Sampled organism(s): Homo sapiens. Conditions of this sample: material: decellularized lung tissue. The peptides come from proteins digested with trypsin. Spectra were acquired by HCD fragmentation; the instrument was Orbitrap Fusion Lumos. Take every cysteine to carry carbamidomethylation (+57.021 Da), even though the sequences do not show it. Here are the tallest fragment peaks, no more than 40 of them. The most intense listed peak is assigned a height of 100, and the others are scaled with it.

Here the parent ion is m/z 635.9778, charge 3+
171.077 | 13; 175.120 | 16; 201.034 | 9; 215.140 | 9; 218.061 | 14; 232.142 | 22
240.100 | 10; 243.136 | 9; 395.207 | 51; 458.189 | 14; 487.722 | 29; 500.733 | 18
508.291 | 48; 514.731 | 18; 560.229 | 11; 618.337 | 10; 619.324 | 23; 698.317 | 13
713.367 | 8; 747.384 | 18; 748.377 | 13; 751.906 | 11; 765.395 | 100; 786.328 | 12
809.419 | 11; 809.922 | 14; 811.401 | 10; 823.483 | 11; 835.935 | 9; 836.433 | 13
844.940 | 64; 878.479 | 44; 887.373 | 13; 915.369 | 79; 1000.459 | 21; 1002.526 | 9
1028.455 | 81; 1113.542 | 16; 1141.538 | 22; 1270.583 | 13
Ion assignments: y1 175.120; y2 232.142; y3 395.207; y4 508.291; y6 765.395; y7 878.479; y12++ 751.906; y13++ 809.419; y14++ 844.940; b2 218.061; b5 560.229; b7 786.328; b8 915.369; b8++ 458.189; b9 1028.455; b9++ 514.731; b10 1141.538; b11 1270.583; y5-NH3 619.324; y6-H2O 747.384; y14-H2O++ 835.935; y14-NH3++ 836.433; a8 887.373; a9 1000.459; a10 1113.542; int(EL-CO) 215.140; int(EL) 243.136; y13++ M+1 809.922
First choice: GCADRPEELLEQLYGR
ID confidence: very high
Next best: none
Molecular formula: C80H128N24O28S | Share of listed intensity explained: 83% | Cleavages seen: 13 of 15 | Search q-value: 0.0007 | Protein's organism: Homo sapiens | Order not shown by the fragments: G1-C2, P6-E7